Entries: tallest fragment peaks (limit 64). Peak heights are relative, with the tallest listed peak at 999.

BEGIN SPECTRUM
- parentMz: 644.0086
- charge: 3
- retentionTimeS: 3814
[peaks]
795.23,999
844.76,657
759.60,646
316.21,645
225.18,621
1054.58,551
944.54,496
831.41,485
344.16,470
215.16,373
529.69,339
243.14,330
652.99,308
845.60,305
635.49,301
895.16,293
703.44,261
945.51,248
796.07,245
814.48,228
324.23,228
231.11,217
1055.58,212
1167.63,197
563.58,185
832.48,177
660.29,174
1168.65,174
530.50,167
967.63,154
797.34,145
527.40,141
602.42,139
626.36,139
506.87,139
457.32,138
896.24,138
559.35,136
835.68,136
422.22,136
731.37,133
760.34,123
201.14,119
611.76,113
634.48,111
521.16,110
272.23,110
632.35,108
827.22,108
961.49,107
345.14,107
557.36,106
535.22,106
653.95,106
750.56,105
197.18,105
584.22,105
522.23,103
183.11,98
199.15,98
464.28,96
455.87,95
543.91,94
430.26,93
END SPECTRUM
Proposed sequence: [+42.0106]-VTVAGGVHISGLHTESAPR [fairly high]
Elemental formula: C83H136N26O27; Calculated monoisotopic mass: 1929.0068 Da; Error: -1.5 ppm; Explained intensity: 50%; Bond coverage: 16 of 18; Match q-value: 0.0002; Source protein: Fatty acid synthase (FASN, P49327); Organism: Homo sapiens; Neutral mass: 1929.004 Da
Peak labels:
- 795.23: y16^2
- 844.76: y17^2
- 759.60: y15^2
- 225.18: b2-18
- 1054.58: y10
- 215.16: a2
- 243.14: b2
- 652.99: y12^2
- 895.16: y18^2
- 324.23: b3-18
- 1055.58: y10 M+1
- 1167.63: y11
- 563.58: y17^3
- 660.29: y6
- 1168.65: y11 M+1
- 967.63: y9
- 797.34: y7
- 527.40: b6
- 626.36: b7
- 506.87: y15^3
- 559.35: y5
- 731.37: y14^2
- 272.23: y2
- 584.22: y11^2
- 455.87: y8^2
- 430.26: y4

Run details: Species in the dataset: Homo sapiens and Mus musculus. The sample: extract: in-gel tryptic digest. Proteins were digested with trypsin. Mass spectrometer Orbitrap Fusion Lumos, fragmentation HCD. Fragment masses are of low resolution, good to about 0.5 m/z.